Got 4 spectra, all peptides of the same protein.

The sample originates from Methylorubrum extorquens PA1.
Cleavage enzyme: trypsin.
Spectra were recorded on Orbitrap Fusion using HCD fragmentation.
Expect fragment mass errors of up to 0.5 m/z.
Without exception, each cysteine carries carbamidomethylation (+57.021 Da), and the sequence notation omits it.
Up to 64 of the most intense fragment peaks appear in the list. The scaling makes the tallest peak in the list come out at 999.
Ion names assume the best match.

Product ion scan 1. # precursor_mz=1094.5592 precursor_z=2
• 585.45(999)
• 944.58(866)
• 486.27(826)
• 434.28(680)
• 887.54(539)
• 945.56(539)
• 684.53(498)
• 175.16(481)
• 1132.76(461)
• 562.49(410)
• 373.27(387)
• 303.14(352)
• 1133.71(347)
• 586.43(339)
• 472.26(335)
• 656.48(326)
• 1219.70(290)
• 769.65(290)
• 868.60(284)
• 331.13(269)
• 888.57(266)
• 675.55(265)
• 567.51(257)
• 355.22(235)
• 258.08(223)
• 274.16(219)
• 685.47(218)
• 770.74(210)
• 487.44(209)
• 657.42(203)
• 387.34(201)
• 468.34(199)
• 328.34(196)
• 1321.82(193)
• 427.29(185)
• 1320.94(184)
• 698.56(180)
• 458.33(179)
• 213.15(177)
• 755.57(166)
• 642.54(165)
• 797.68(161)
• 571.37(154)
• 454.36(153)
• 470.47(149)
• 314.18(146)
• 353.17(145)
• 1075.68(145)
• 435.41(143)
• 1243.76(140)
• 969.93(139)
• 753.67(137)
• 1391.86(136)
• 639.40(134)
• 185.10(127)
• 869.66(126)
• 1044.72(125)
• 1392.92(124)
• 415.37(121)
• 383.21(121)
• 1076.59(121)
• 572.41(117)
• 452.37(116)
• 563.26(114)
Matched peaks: {"y1 +R": 175.16, "y2 +Q": 303.14, "y3 +M": 434.28, "y4 +Q": 562.49, "y5 +L": 675.55, "y7 +PD": 887.54, "y8 +G": 944.58, "y9 +M": 1075.68, "y10 +G": 1132.76, "y11 +S": 1219.70, "y13 +AT": 1391.86, "b2 +LV": 213.15, "b3 +D": 328.34, "b4 +S": 415.37, "b5 +A": 486.27, "b6 +V": 585.45, "b7 +V": 684.53, "b8 +L": 797.68, "b9 +A": 868.60, "b5-H2O": 468.34, "b6-H2O": 567.51, "a4": 387.34, "a5": 458.33, "a7": 656.48, "a8": 769.65, "y3 isotope": 435.41, "b5 isotope": 487.44, "b6 isotope": 586.43, "b7 isotope": 685.47, "b9 isotope": 869.66, "y7 isotope": 888.57, "y8 isotope": 945.56, "y9 isotope": 1076.59, "y10 isotope": 1133.71, "y13 isotope": 1392.92}
Candidate peptides: {"LVDSAVVLATSGMGPDLQMQR": 0.99}

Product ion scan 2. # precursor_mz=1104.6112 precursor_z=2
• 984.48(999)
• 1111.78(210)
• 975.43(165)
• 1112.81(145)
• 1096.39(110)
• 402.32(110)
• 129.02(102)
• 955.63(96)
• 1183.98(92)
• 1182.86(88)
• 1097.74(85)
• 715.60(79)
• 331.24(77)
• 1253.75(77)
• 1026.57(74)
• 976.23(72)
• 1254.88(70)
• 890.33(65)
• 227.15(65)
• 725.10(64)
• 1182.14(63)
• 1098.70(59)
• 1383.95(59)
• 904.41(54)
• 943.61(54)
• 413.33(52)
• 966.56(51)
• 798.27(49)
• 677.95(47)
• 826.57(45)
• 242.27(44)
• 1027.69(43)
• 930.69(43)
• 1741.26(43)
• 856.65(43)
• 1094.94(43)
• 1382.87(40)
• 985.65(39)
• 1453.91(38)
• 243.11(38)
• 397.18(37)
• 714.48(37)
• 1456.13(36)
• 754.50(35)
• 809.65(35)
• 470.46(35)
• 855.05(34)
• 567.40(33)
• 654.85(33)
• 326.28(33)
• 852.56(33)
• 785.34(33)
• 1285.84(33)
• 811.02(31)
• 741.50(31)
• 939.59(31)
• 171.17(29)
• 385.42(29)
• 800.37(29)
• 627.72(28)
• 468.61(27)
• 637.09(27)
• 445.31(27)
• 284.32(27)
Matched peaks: {"y3 +ALK": 331.24, "y4 +A": 402.32, "y7 +TLV": 715.60, "y9 +LD": 943.61, "y11 +PA": 1111.78, "y12 +A": 1182.86, "y13 +A": 1253.75, "y13(2+)": 627.72, "y14 +E": 1382.87, "y15 +A": 1453.91, "y20(2+)": 984.48, "b8": 826.57, "b9 +E": 955.63, "b10 +A": 1026.57, "b11 +A": 1097.74, "y1-H2O": 129.02, "y4-NH3": 385.42, "b8-NH3": 809.65, "b20(2+) or y20-H2O(2+)": 975.43, "b10 isotope": 1027.69, "b11 isotope": 1098.70, "y11 isotope": 1112.81, "y13 isotope": 1254.88}
Candidate peptides: {"LKPEGETAEAAPALDTLVAALK": 0.99}

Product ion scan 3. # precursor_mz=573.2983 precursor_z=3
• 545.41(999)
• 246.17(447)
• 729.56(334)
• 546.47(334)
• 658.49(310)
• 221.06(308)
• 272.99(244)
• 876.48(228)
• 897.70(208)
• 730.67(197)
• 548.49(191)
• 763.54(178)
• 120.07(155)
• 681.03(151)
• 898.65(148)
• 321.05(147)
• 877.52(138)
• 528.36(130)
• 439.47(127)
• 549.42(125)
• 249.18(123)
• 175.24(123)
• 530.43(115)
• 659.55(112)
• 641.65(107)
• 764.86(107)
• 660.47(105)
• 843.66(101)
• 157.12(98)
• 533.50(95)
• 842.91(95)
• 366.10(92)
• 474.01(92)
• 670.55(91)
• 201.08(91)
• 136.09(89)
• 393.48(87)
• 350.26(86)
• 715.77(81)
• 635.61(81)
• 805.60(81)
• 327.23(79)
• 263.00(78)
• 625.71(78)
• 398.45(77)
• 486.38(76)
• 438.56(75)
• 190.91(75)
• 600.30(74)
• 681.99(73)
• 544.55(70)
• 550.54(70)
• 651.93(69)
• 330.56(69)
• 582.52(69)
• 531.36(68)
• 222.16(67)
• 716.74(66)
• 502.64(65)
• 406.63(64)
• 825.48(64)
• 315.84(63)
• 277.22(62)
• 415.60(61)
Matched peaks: {"y1 +R": 175.24, "y2 +A": 246.17, "y5 +PSD": 545.41, "y6 +L": 658.49, "y7 +A": 729.56, "b2 +FE": 277.22, "b7": 805.60, "b8 +A": 876.48, "y5-NH3": 528.36, "b9-H2O(2+)": 486.38, "b13-H2O(2+)": 670.55, "b15-H2O(2+)": 763.54, "a2": 249.18, "y5 isotope": 546.47, "y6 isotope": 659.55, "y7 isotope": 730.67, "b8 isotope": 877.52}
Candidate peptides: {"FEALTNEALALPSDAR": 0.99}

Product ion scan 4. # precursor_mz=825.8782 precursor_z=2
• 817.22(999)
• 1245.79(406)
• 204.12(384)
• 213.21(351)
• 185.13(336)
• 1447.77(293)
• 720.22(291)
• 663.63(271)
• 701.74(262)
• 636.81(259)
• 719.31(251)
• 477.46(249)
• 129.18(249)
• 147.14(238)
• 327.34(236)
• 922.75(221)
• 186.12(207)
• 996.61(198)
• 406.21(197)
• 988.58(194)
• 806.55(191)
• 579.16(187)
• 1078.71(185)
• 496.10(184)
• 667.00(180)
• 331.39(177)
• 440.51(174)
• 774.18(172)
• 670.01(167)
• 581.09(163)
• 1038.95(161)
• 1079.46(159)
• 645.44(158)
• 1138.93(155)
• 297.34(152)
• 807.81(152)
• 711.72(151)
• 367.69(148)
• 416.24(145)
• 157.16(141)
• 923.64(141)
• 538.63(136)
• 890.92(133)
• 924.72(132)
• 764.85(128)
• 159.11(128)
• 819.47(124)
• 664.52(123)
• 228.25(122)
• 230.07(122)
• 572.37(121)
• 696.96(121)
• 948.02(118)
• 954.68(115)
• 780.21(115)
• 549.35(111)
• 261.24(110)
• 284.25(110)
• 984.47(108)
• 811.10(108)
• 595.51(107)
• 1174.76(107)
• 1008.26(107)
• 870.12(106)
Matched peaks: {"y1 +K": 147.14, "y2 +G": 204.12, "y4 +SD": 406.21, "y5 +A": 477.46, "y6 +W": 663.63, "b2 +RA": 228.25, "b9": 988.58, "b10 +W": 1174.76, "b11 +A": 1245.79, "b13 +SD": 1447.77, "y6-H2O": 645.44, "a1 or y1-H2O": 129.18, "precursor-H2O(2+)": 817.22, "imm(W)": 159.11, "y6 isotope": 664.52}
Candidate peptides: {"RAGSEEAWTWASDGK": 0.98}

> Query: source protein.
Chaperone protein HtpG (htpG, A9W1H7).

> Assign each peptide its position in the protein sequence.
FEALTNEALALPSDAR (49-64), RAGSEEAWTWASDGK (148-162), LKPEGETAEAAPALDTLVAALK (487-508), LVDSAVVLATSGMGPDLQMQR (524-544).

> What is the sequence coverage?
Covered residues: 74/626 (12%).